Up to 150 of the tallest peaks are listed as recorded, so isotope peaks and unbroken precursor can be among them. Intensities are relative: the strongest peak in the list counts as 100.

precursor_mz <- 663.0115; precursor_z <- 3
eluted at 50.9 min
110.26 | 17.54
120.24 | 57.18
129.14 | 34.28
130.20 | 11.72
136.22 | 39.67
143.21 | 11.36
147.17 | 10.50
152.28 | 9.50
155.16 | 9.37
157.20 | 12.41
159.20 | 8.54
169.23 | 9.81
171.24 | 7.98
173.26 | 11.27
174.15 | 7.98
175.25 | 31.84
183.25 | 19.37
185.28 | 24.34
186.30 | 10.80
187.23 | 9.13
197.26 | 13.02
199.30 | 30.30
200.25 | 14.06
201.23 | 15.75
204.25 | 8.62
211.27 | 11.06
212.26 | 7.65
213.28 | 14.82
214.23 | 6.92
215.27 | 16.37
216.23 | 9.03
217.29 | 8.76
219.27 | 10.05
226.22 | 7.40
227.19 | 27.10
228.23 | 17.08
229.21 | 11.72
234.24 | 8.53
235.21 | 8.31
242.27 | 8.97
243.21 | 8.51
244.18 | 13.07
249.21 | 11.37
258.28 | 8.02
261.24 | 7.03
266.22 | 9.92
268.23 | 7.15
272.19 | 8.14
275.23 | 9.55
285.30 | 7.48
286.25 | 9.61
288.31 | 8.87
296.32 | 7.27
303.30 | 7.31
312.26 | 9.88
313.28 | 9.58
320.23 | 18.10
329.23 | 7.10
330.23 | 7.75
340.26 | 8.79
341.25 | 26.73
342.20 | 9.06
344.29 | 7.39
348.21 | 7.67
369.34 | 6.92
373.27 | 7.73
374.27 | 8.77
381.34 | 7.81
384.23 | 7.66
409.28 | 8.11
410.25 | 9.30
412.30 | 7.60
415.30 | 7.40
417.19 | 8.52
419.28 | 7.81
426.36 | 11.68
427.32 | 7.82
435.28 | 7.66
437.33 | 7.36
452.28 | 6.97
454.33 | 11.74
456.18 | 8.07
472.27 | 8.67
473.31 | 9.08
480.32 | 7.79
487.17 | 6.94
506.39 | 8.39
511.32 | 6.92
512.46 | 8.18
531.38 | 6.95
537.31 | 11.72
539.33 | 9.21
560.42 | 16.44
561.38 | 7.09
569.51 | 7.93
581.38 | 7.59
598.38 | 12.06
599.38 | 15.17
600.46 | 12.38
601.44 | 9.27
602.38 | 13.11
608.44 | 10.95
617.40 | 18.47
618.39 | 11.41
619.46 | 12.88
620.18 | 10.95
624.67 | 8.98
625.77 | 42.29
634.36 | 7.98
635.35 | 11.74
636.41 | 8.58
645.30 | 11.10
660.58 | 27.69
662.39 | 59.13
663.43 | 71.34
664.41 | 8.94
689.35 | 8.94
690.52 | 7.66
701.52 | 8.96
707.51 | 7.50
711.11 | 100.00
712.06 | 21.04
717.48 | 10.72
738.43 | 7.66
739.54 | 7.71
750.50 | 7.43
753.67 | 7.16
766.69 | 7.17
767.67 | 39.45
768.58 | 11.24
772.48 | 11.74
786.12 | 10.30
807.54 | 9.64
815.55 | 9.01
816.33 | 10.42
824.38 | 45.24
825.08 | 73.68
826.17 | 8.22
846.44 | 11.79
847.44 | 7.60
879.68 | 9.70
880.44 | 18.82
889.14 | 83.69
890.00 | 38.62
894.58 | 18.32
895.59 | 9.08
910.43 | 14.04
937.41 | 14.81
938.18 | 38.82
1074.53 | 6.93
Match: LPENITAEFVRDEVAAGR, probability 99%
Calculated monoisotopic mass: 1986.0171 Da
Mass error: -2.2 ppm
Share of listed intensity explained: 27%
Backbone bonds with an ion: 14 of 17
Protein match: Phosphomethylpyrimidine synthase (thiC, Q8X6X9)
Protein positions: 194-211
Protein's organism: Escherichia coli
Peak labels:
- 120.24: imm(F)
- 175.25: y1
- 183.25: a2
- 211.27: b2
- 303.30: y3
- 312.26: a3
- 340.26: b3
- 374.27: y4
- 454.33: b4
- 473.31: y5
- 560.42: y10^2
- 602.38: y6
- 625.77: y17^3
- 660.58: y12^2
- 711.11: y13^2
- 717.48: y7
- 739.54: b7
- 767.67: y14^2
- 807.54: b14^2
- 824.38: y15^2
- 889.14: y16^2
- 937.41: y17^2

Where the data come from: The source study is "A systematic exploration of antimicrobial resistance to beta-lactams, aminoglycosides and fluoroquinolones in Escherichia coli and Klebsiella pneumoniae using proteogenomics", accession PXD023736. Sample species: Escherichia coli. Recorded for this sample: material: cell pellet; medium: Mueller-Hinton II broth; time: overnight culture. Digestion: trypsin. These are HCD spectra acquired on Orbitrap Fusion Lumos. MS2 resolution: low (0.5 m/z tolerance).